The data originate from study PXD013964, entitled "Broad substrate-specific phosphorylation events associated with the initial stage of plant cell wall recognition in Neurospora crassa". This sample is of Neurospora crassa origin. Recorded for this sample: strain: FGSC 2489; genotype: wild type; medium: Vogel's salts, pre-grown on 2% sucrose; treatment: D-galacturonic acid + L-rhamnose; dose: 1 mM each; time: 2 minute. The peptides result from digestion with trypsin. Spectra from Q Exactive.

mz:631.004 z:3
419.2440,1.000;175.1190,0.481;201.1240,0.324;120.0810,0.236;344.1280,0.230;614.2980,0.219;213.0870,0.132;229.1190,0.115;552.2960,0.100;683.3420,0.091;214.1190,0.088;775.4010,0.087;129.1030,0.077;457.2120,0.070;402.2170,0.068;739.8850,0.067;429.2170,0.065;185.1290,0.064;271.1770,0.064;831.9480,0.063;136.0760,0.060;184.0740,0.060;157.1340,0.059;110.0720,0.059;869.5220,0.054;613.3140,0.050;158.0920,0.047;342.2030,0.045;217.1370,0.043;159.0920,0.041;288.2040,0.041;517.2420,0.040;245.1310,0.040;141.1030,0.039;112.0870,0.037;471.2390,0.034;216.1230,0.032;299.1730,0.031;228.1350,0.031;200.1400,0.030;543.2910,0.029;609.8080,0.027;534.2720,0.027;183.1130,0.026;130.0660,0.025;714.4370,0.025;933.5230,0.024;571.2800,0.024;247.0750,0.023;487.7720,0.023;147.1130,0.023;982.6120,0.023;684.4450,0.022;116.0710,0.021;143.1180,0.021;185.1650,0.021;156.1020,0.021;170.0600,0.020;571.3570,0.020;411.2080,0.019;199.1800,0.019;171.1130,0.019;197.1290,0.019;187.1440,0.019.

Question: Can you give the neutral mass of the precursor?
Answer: 1889.990 Da, calculated as (m/z − 1.00728) × 3.

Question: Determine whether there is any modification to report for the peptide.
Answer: No modifications to list.

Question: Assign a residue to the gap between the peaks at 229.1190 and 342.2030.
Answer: A residue mass of 113.0841, that of leucine or isoleucine (L/I), matches the observed gap of 113.0840.

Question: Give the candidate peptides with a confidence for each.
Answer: DILALFDENESTVLRR, firm

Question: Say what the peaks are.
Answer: R-NH3 immonium (112.0870) | F immonium (120.0810) | y1-NH3+ (158.0920) | y1+ (175.1190) | a2+ (201.1240) | b2+ (229.1190) | b3+ (342.2030) | y8++ (487.7720) | y9-H2O++ (543.2910) | y9++ (552.2960) | y10++ (609.8080) | y11++ (683.3420) | y12++ (739.8850) | y13++ (775.4010) | y14++ (831.9480)

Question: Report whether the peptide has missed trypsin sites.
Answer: 1 in total, after R15.